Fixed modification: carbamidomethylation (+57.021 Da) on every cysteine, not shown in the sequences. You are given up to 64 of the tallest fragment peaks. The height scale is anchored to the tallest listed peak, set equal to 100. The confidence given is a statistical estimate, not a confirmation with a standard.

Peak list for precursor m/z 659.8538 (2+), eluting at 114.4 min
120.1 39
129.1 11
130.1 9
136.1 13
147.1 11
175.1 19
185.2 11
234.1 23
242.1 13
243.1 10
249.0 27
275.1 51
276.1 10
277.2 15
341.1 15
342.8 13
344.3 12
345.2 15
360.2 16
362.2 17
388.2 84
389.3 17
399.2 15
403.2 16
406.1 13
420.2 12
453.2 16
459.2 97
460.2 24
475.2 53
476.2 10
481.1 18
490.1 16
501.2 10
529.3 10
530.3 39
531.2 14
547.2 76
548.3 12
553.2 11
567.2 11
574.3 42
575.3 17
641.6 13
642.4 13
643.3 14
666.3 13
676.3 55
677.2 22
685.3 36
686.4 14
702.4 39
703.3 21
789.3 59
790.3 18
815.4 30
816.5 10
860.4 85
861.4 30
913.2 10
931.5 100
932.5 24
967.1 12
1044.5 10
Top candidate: [Formyl]-VFLAALEGSLDR (90%)
Mods: formylation on the N-terminus
Calculated monoisotopic mass: 1317.6929 Da
Mass error: +0.1 ppm
Backbone bonds with an ion: 9 of 11
Organism: Homo sapiens
Order not fixed by the main ion series: V1-F2, L10-D11
Peaks accounted for:
y1: 175.1
y3: 403.2
y4: 490.1
y5: 547.2
y6: 676.3
y7: 789.3
y8: 860.4
y9: 931.5
y10: 1044.5
b2: 275.1
b3: 388.2
b4: 459.2
b5: 530.3
b6: 643.3
a3: 360.2
imm(F): 120.1
b3 M+1: 389.3
b4 M+1: 460.2
b5 M+1: 531.2
y5 M+1: 548.3
y6 M+1: 677.2
y7 M+1: 790.3
y8 M+1: 861.4
y9 M+1: 932.5

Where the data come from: Taxonomy: Homo sapiens. Sample conditions: material: skeletal muscle biopsy; clinical group: healthy (no neuromuscular disorder); extract: whole tissue protein lysate, tryptic digest. The enzyme used for digestion was trypsin. The mass spectrometer used was Orbitrap Fusion Lumos, with HCD as the fragmentation method. Low-resolution MS/MS; allow 0.5 m/z on fragment masses.